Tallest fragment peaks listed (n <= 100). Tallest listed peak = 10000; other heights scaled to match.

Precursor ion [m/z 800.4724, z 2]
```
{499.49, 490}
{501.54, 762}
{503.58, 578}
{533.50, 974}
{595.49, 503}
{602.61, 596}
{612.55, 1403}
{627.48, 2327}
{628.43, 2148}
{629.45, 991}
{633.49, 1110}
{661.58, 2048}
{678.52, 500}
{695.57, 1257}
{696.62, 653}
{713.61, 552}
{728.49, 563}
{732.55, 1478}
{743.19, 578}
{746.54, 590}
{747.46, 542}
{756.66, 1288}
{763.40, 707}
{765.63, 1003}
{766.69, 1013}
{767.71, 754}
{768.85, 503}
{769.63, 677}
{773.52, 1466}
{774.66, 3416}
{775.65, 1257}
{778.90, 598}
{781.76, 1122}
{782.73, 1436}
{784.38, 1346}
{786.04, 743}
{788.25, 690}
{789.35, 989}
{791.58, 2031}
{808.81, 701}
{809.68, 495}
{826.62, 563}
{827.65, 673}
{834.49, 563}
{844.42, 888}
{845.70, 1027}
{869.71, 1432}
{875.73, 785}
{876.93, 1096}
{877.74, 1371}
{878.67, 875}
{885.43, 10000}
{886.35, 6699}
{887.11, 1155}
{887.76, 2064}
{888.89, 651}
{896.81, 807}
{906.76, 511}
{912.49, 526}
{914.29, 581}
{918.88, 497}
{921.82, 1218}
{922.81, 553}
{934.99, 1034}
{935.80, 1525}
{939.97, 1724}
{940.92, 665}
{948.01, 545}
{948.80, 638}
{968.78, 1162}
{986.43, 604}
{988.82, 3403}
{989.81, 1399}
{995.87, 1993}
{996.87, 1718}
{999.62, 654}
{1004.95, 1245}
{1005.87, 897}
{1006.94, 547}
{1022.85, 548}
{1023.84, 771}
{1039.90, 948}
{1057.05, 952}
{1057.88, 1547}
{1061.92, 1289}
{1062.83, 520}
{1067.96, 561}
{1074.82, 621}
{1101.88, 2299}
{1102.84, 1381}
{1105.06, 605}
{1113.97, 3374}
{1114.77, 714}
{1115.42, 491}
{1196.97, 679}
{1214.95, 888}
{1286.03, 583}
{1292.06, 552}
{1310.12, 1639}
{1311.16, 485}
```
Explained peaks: 533.50 -> y5 | 661.58 -> y6 | 774.66 -> y7 | 887.76 -> y8 | 988.82 -> y9 | 1101.88 -> y10 | 1214.95 -> y11 | 1286.03 -> y12 | 499.49 -> b5 | 612.55 -> b6 | 713.61 -> b7 | 826.62 -> b8 | 1067.96 -> b10 | 1310.12 -> b12 | 756.66 -> y7-H2O | 869.71 -> y8-H2O | 595.49 -> b6-NH3 | 695.57 -> b7-H2O | 921.82 -> b9-H2O | 1292.06 -> b12-H2O | 1039.90 -> a10 | 791.58 -> p-H2O^2+ | 775.65 -> y7 isotope | 888.89 -> y8 isotope | 989.81 -> y9 isotope | 1102.84 -> y10 isotope | 1311.16 -> b12 isotope
Call: TNVALLTILQELGSK
Probability: 0.99
Mods: none
Elemental formula: C71H126N18O23
Theoretical neutral mass: 1598.9243 Da
Precursor mass error: +3.7 ppm
Matched intensity: 30%
Bonds covered: 9 of 14
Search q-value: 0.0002
Precursor neutral mass: 1598.930 Da
Stretches of unproven order: T1-V3, E11-L12, G13-K15

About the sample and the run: In terms of species, the sample is from Selaginella moellendorffii. Native extract in Tris/NaCl/NP40 buffer; SEC or triple-column ion exchange (PolyWax, PolyWax, PolyCAT) HPLC fractionation; SP3 or ultrafiltration buffer exchange, reduction/alkylation, trypsin digest, C18 desalting; 75 min data-dependent LC-MS/MS on Orbitrap Fusion/Lumos. Sample details: run type: fraction series; material: green tissue; extract: native protein extract, size exclusion chromatography; fraction: SEC fraction 04. Digest: trypsin. What were the spectra measured on? Orbitrap Fusion Lumos. Expect fragment mass errors of up to 0.5 m/z.